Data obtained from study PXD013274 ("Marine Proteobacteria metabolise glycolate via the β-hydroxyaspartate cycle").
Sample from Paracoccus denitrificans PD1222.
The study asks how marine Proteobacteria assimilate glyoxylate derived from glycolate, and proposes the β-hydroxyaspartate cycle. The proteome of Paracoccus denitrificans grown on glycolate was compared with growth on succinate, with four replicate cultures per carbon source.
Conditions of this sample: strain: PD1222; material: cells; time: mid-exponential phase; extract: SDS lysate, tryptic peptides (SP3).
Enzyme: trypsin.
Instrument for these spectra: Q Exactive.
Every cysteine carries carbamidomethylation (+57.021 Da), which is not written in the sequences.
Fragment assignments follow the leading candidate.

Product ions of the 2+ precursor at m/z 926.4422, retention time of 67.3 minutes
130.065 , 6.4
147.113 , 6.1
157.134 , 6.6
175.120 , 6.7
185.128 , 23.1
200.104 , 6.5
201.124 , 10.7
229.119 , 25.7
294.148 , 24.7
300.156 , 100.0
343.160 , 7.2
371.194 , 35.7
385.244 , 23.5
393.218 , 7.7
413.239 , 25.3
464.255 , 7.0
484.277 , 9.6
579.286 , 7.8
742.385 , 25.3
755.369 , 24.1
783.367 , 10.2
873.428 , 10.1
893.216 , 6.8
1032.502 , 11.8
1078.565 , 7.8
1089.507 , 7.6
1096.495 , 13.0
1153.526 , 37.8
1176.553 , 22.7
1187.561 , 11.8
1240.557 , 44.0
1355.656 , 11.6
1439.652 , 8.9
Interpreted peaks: y1 = 147.113, a2 = 157.134, b2 = 185.128, int. AQ = 200.104, int. LD-CO = 201.124, int. LD = 229.119, y2 = 294.148, b3 = 300.156, a4 = 385.244, y3 = 393.218, b4 = 413.239, y4 = 464.255, b5 = 484.277, y5 = 579.286, y7 = 783.367, y10-CH4SO = 1032.502, y10 = 1096.495, y11 = 1153.526, y12-CH4SO = 1176.553, y12 = 1240.557, y14 = 1439.652
ID: ALDIAQSGPSEGFDAVM(+15.99)K
Match confidence: confident, 99%
PTMs: oxidation on M17 | Monoisotopic mass: 1850.8720 Da | Precursor error: -1.2 ppm | Share of listed intensity explained: 73% | Bonds covered: 13 of 17 | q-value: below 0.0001 | Source protein: Malate dehydrogenase (mdh, A1AZH9) | Organism: Paracoccus denitrificans | Order taken from the database: A1-L2, P9-E11, G12-F13